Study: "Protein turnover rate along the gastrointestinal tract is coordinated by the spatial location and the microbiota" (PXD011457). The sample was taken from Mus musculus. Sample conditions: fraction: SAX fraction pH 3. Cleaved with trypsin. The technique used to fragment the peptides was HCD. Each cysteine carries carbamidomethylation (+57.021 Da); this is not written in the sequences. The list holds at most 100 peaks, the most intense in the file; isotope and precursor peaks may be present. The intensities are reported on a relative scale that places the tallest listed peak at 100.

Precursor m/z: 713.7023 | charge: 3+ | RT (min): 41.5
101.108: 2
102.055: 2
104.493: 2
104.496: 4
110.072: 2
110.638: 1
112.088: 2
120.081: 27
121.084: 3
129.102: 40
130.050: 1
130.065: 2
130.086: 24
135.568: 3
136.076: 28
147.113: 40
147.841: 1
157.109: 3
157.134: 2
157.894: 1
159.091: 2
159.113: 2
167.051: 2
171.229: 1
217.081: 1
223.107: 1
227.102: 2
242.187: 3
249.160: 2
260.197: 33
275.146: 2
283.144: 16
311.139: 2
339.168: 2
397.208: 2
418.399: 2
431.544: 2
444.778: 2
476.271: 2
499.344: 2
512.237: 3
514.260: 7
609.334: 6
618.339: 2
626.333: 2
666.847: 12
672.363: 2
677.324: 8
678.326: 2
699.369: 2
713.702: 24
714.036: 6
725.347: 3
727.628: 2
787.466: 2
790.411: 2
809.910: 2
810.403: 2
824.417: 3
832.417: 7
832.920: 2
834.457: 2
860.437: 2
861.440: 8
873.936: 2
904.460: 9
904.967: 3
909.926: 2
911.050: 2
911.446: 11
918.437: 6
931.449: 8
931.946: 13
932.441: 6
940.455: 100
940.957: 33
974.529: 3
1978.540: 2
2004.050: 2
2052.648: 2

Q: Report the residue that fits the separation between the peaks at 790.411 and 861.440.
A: The observed gap, 71.029, agrees with the residue mass of alanine (A), 71.037.

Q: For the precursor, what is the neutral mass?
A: It is 2138.085 Da, since (m/z − 1.00728) × 3 gives that value.

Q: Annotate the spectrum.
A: y1 (147.113), y2 (260.197), y4 (476.271), b4 (514.260), b5 (677.324), b5++ (339.168), b6 (790.411), b7 (861.440), b8 (974.529), b10++ (609.334), b11++ (666.847), b14++ (832.417), b16++ (940.455), y1-H2O (129.102), y1-NH3 (130.086), y2-H2O (242.187), b15-H2O++ (873.936), b16-H2O++ (931.449), b16-NH3++ (931.946), parent+++ (713.702), internal-DT (217.081), imm(K) (101.108), imm(E) (102.055), imm(R-NH3) (112.088), imm(Y) (136.076), b5 isotope (678.326), parent+++ isotope (714.036), b14++ isotope (832.920), b16-NH3++ isotope (932.441), b16++ isotope (940.957)

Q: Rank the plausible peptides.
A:
1) REVEYIALSRDTTETDLK (99%)

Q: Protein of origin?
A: von Willebrand factor A domain-containing protein 8 (Vwa8, Q8CC88), residues 128 to 145.

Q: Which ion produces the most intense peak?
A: Identity of m/z 940.455: b16++ - the first 16 residues (REVEYIALSRDTTETD), charge 2+.

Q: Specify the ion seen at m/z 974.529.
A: The peak at m/z 974.529 belongs to b8, i.e. the first 8 residues (REVEYIAL), charge 1+.

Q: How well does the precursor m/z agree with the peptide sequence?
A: Error -0.2 ppm vs. calculated m/z 713.7025.